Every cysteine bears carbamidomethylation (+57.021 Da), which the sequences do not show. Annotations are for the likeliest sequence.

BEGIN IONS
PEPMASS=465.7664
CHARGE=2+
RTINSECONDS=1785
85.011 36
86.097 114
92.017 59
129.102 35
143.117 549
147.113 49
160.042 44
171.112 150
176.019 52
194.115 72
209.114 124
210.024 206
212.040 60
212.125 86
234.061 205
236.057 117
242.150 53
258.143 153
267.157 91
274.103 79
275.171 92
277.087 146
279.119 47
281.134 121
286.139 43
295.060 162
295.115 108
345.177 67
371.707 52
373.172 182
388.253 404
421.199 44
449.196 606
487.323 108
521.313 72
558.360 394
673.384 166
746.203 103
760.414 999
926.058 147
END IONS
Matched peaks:
147.113  y1
275.171  y2
388.253  y3
487.323  y4
558.360  y5
673.384  y6
760.414  y7
171.112  b2
258.143  b3
373.172  b4
129.102  y1-H2O
371.707  y7-H2O++
143.117  a2
345.177  a4
242.150  internal LQ
274.103  internal SDA
286.139  internal DAV
86.097  imm L/I
Top candidate: GLSDAVLQK
Reliability: firm
Elemental formula: C40H71N11O14
Cleavages seen: 7 of 8
Residues whose order the peaks leave open: G1-L2

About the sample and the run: Digestion: trypsin. These spectra were measured on Q Exactive.